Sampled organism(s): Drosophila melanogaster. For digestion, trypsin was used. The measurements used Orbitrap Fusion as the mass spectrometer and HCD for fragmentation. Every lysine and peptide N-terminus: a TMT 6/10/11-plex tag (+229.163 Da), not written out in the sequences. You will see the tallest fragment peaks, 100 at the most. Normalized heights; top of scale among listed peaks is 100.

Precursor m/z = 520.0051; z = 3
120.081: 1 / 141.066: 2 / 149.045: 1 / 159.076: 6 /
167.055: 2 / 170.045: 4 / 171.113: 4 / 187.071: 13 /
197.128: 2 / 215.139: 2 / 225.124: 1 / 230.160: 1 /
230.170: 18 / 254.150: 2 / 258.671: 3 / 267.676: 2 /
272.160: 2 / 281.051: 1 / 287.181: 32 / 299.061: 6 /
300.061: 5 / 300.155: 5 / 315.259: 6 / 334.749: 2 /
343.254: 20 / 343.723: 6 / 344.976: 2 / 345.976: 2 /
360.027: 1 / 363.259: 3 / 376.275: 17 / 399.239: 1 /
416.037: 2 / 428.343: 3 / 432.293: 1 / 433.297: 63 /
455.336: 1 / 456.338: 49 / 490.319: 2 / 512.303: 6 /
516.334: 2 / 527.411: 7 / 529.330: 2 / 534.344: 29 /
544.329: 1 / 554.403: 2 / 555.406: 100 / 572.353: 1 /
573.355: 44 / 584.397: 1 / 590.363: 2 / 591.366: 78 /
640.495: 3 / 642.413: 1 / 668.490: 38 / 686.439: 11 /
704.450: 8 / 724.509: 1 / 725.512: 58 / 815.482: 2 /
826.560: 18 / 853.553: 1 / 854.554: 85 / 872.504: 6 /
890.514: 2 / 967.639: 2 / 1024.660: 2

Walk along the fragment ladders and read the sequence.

Precursor at m/z 520.0051 and 3+, hence neutral mass 1556.993 Da.

For the y series, read from the C-terminus and start from water plus a proton (19.018):
y1 376.275: +357.257 = K(+229.16)
y2 433.297: +57.022 = G
y3 534.344: +101.047 = T
y4 591.366: +57.022 = G
y5 704.450: +113.084 = L/I
y? 890.514: +186.064 = a gap that could be W, or A + D, or E + G
From the end of the y ladder to the whole peptide (MH+): 667.49 = residues left unassigned

Reading the b ions from the N-terminus, with a proton (1.007) as the start:
b1 343.254: +342.247 = L/I with the terminal +229.16
b2 456.338: +113.084 = L/I
b3 555.406: +99.068 = V
b4 668.490: +113.084 = L/I
b5 725.512: +57.022 = G
b6 854.554: +129.042 = E
b7 967.639: +113.085 = L/I
b8 1024.660: +57.021 = G
Subtracting water and the last b ion from MH+: 515.33 = residues left unassigned

The matched peptide is ILVIGELGTGK, calculated mass 1556.991 Da. The masses do not tell L from I, so that choice is not read from the ladders.

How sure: 99%
Fragment assignments: 555.406 is b3, 854.554 is b6, 591.366 is y4, 433.297 is y2, 725.512 is b5, 456.338 is b2, 573.355 is y4-H2O, 668.490 is b4, 287.181 is y4-H2O²⁺, 534.344 is y3, 343.254 is b1, 230.170 is intact tag, 826.560 is a6, 376.275 is y1, 187.071 is int GE, 686.439 is y5-H2O, 704.450 is y5, 527.411 is a3, 343.723 is y5-H2O²⁺, 872.504 is y7-H2O, 159.076 is int GT, 315.259 is a1, 300.155 is int IGE, 171.113 is int IG, 640.495 is a4, 428.343 is a2, 258.671 is y3-H2O²⁺, 1024.660 is b8, 254.150 is int LGT-H2O, 141.066 is int GT-H2O, 267.676 is y3²⁺, 516.334 is y3-H2O, 967.639 is b7, 272.160 is int LGT, 890.514 is y7, 815.482 is y6-H2O